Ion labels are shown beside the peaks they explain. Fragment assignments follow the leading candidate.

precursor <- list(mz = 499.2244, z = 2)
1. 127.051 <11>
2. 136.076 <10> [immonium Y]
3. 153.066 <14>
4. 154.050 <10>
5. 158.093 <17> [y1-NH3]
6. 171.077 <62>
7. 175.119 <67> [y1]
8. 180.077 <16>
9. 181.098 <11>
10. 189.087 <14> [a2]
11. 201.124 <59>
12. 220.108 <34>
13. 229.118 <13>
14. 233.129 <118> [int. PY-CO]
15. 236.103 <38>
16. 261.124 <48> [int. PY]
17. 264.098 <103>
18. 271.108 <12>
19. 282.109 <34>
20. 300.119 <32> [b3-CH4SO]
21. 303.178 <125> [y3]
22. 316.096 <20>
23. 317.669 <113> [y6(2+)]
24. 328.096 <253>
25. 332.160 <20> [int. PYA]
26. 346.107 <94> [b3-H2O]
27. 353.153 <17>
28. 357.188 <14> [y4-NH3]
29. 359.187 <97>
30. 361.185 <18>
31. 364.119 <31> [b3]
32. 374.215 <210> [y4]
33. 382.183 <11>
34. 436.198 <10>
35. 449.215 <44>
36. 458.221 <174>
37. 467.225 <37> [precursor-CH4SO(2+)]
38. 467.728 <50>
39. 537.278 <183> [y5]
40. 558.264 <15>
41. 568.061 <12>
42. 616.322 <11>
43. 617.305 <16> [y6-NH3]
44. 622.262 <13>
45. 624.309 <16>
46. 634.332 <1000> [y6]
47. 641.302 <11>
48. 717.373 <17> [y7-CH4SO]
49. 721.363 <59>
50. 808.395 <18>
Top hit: ESM(ox)PYAGAR (confident, 98%)
Formula: C41H64N12O15S | Theoretical neutral mass: 996.4335 Da | Precursor error: +0.8 ppm | Share of listed intensity explained: 63% | Bond coverage: 5 of 8 | Neutral mass: 996.434 Da | Order not fixed by the main ion series: E1-M3, G7-A8

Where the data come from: Species: Candidatus Thiodictyon syntrophicum str. Cad16. The proteins were cleaved with trypsin. Spectra from Q Exactive, fragmentation method HCD.